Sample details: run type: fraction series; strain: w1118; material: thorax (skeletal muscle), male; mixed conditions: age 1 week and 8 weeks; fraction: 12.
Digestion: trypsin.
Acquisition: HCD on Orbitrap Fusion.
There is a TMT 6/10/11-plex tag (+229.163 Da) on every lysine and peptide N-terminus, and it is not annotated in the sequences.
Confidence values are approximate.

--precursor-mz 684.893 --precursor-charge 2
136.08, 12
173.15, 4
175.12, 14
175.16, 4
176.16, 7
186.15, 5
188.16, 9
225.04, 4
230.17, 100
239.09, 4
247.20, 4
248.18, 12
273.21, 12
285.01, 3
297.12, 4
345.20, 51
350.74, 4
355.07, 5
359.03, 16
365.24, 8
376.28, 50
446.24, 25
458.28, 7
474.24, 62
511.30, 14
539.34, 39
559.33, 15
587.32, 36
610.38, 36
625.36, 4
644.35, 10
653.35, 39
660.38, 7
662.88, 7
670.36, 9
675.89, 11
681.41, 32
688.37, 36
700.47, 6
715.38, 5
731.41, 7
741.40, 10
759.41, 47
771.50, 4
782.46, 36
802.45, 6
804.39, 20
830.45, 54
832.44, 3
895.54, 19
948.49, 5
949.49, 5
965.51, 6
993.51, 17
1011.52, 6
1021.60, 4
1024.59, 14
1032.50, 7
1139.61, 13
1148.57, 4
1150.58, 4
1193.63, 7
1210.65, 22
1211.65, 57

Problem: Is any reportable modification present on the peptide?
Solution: No, none to report.

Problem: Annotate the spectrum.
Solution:
y1 376.28
y2 539.34
y3 610.38
y4 681.41
y5 782.46
y6 895.54
y7 1024.59
b1 345.20
b2 474.24
b3 587.32
b4 688.37
b5 759.41
b6 830.45
b7 993.51
b4-H2O 670.36
b5-H2O 741.40
a2 446.24
a3 559.33
a4 660.38
a5 731.41
a6 802.45
a7 965.51
parent-H2O^2 675.89
immonium Y 136.08
tag ion 230.17

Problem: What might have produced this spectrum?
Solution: DELTAAYK (prob. 99%)

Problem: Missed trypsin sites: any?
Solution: No missed cleavages.

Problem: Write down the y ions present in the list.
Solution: y1, y2, y3, y4, y5, y6 and y7.

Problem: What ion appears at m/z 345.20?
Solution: m/z 345.20 is due to b1, that is, the first residue (D), charge 1+.